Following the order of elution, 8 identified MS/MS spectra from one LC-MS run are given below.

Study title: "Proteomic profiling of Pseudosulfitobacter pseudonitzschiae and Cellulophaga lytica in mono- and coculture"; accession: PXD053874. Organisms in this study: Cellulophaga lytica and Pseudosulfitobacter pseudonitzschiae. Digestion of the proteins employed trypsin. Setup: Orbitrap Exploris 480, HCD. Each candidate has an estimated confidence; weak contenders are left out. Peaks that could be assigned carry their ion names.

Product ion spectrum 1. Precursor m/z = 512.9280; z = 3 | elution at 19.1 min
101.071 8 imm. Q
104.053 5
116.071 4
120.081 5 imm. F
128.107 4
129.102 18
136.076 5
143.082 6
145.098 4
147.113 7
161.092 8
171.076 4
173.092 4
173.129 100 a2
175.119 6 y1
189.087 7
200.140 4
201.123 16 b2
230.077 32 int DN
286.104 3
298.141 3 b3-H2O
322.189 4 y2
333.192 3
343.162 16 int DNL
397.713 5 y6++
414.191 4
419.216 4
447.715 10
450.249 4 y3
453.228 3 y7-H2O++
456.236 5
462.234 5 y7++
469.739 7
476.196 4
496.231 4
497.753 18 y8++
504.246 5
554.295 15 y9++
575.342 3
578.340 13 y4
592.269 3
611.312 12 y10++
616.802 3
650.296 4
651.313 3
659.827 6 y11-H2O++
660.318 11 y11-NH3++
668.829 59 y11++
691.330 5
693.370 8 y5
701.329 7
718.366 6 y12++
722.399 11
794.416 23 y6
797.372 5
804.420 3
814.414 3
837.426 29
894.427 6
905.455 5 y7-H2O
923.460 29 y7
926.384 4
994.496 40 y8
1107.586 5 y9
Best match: TVDNLAETDKQFR (99%)
Formula: C65H105N19O24
Explained intensity: 68%
From protein: Chromosomal replication initiator protein DnaA (dnaA, F0REP4)

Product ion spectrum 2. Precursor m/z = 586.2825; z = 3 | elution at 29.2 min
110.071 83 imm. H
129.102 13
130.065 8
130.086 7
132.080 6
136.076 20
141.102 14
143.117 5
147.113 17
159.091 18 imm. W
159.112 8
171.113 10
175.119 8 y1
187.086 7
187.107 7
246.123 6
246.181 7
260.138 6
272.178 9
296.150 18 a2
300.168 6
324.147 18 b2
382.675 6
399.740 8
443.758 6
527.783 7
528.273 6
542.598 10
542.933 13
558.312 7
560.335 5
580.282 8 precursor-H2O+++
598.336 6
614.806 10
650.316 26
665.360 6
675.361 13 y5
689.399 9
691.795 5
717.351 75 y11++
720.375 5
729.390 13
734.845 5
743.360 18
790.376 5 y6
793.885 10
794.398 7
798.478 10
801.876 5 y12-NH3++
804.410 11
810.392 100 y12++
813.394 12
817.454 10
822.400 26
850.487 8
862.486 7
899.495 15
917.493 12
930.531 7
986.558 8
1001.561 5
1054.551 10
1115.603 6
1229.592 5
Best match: HWMENIRDWNISR (99%)
Formula: C77H113N25O21S
Explained intensity: 42%
From protein: Valine--tRNA ligase (valS, F0RAM1)

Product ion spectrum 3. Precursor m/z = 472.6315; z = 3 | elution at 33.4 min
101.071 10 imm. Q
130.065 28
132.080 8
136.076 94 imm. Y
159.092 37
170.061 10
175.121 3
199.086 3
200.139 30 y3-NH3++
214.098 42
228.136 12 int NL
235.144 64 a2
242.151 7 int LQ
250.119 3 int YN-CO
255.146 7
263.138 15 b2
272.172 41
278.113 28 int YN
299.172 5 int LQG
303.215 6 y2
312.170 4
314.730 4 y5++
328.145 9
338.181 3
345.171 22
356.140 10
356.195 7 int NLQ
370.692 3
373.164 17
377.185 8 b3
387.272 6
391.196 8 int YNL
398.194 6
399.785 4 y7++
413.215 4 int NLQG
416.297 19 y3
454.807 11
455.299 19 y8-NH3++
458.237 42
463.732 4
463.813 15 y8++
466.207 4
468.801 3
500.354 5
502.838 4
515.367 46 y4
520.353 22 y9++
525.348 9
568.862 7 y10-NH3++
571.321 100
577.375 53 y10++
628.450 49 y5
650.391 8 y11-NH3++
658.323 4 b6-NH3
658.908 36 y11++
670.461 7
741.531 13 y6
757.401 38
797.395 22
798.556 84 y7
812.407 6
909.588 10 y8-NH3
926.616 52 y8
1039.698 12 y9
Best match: VYNLQGLIVLRK (99%)
Formula: C66H114N18O16
Explained intensity: 60%
From protein: Beta-agarase (Celly_2860, F0RBM7)

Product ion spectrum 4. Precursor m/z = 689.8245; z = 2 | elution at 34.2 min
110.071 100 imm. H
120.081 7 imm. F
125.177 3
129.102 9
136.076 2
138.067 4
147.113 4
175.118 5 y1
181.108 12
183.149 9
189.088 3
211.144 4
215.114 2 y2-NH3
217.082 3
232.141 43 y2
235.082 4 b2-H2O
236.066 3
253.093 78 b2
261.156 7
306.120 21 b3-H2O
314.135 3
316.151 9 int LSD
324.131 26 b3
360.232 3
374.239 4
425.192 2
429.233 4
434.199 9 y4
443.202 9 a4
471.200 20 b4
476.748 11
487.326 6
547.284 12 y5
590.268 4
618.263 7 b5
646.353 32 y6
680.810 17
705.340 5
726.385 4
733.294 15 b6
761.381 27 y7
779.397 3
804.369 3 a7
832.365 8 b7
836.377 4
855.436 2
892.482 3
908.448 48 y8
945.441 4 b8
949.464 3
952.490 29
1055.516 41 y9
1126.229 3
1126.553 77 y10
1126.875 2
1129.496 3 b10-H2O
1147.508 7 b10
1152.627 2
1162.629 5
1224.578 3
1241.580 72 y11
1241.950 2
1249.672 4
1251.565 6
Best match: HDAFFDVLSDGR (99%)
Formula: C61H87N17O20
Explained intensity: 78%
From protein: Glutamine synthetase catalytic region (Celly_2397, F0RH10)

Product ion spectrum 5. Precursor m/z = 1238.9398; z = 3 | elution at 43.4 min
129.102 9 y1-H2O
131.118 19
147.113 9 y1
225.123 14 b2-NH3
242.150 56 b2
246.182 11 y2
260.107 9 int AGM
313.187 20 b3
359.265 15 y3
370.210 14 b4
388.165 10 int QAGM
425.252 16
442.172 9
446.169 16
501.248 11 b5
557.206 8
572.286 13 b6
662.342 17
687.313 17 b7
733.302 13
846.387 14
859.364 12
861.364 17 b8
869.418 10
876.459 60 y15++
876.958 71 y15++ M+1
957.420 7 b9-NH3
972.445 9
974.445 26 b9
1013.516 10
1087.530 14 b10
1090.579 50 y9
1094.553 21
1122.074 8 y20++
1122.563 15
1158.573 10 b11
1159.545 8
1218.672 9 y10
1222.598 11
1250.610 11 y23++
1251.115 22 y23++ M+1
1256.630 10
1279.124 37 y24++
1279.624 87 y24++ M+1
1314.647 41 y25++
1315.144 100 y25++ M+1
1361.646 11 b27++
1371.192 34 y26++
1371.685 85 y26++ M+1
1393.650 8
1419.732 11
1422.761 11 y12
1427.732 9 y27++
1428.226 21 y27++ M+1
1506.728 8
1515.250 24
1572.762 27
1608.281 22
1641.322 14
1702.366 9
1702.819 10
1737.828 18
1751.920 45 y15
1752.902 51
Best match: IQAGMADC[+71.0371]IIAGGAESMSSVPMTGFKPELNYDIVK (90%)
From protein: Acetyl-CoA acetyltransferase (Celly_2544, F0RIL7)

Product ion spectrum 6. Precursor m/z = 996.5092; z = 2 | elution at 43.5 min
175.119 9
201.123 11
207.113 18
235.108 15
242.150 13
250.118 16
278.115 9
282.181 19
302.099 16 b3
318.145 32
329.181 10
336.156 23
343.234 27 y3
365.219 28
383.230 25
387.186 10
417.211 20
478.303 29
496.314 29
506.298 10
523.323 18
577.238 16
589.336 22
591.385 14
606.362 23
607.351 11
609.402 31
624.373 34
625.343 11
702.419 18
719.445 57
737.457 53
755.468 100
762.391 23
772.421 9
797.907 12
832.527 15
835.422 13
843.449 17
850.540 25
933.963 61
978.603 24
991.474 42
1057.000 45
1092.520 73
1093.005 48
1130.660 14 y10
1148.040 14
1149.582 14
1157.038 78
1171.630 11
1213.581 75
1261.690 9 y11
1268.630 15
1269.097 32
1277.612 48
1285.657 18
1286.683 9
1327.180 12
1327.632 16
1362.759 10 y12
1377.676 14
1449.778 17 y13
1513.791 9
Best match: EGDIQSTMFNSILNVPVK (90%)
Formula: C87H142N22O29S
Explained intensity: 6%
From protein: Cardiolipin synthetase (Celly_0166, F0RGH6)
Likely interfering peptide: NYNNAIANGEVAELDINSGAIAFAHELR (3+), giving y1 (175.119), b2 (278.115), b5 (577.238), y5 (625.343), y7 (843.449), y11 (1171.630)

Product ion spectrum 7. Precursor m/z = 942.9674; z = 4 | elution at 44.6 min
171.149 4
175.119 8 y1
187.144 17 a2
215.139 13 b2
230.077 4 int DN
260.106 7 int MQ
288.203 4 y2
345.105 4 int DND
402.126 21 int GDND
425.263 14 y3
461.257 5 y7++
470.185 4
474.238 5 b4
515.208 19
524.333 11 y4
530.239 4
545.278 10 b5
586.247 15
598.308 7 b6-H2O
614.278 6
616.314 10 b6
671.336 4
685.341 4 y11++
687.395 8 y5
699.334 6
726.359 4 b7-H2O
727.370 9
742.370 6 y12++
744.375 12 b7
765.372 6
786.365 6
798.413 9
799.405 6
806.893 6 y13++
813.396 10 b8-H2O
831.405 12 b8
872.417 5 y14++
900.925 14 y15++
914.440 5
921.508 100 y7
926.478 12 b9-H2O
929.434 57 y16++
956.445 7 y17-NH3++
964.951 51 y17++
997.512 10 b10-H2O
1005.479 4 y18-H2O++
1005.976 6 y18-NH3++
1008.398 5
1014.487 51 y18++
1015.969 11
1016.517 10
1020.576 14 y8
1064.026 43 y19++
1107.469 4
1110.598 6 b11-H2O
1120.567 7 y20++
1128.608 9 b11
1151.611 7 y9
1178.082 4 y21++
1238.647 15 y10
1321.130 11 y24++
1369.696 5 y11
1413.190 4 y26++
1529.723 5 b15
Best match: TIMQAAQSIALGDNDIVVAGGMENMSMVPHYVHLR (99%)
Formula: C161H262N46O50S4
Explained intensity: 83%
From protein: acetyl-CoA C-acetyltransferase (Celly_2417, F0RHG8)

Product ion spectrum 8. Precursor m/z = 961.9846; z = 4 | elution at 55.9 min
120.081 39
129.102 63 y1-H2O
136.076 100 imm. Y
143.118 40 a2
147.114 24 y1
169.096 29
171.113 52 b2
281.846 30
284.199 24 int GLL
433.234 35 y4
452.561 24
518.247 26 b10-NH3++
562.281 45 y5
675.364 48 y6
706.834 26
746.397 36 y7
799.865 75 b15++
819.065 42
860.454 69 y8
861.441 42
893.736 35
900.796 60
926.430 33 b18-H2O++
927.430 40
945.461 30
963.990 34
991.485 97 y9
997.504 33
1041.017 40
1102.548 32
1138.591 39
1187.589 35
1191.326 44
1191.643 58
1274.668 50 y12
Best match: IGYPNEHLAGDSTQDIASPLYATGVGLLMNAIETNAK (90%)
Formula: C168H266N44O57S
Explained intensity: 53%
From protein: Cell division protein FtsA (ftsA, F0RDT6)